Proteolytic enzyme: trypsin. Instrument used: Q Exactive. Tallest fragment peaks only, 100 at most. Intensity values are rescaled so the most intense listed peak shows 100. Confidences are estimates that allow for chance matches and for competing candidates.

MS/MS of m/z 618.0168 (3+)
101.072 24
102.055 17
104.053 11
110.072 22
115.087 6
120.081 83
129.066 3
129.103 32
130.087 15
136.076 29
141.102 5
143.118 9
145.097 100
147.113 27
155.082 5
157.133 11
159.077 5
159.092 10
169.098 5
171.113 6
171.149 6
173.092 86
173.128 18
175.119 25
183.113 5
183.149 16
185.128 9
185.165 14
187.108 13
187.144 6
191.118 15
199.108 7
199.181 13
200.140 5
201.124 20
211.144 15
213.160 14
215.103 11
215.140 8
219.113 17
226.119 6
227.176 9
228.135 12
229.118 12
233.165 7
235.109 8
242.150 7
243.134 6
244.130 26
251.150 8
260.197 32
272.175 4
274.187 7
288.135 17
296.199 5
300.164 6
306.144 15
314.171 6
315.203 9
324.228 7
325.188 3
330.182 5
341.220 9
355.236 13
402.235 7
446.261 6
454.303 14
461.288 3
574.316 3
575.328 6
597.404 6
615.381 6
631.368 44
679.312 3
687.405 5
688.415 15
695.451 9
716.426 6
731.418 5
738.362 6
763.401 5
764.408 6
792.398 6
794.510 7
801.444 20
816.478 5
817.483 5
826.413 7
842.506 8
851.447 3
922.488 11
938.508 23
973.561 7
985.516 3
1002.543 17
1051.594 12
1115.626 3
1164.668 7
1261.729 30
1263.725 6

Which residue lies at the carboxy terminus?
Lysine, K.

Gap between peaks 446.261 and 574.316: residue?
For a gap of 128.055, the match is glutamine (Q), with residue mass 128.059.

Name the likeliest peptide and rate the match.
TAAFSLPLLHNLQADLK
Probability correct: 99%

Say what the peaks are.
147.113 -> y1, 260.197 -> y2, 446.261 -> y4, 574.316 -> y5, 687.405 -> y6, 938.508 -> y8, 1164.668 -> y10, 1261.729 -> y11, 631.368 -> y11 2+, 173.092 -> b2, 244.130 -> b3, 801.444 -> b8, 1051.594 -> b10, 129.103 -> y1-H2O, 130.087 -> y1-NH3, 155.082 -> b2-H2O, 226.119 -> b3-H2O, 145.097 -> a2, 173.128 -> internal SL-CO, 183.113 -> internal SL-H2O, 183.149 -> internal LP-CO, 191.118 -> internal AF-CO, 199.181 -> internal LL-CO, 200.140 -> internal NL-CO, 201.124 -> internal SL, 211.144 -> internal LP, 219.113 -> internal AF, 227.176 -> internal LL, 228.135 -> internal NL, 229.118 -> internal DL, 235.109 -> internal FS, 242.150 -> internal LQ, 251.150 -> internal LH, 288.135 -> internal AFS-H2O, 306.144 -> internal AFS, 324.228 -> internal LPL, 461.288 -> internal PLLH, 575.328 -> internal PLLHN, 688.415 -> internal PLLHNL, 101.072 -> Imm-Q, 110.072 -> Imm-H, 120.081 -> Imm-F

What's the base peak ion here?
At m/z 145.097: a2, corresponding to the first 2 residues (TA), charge 1+, minus CO.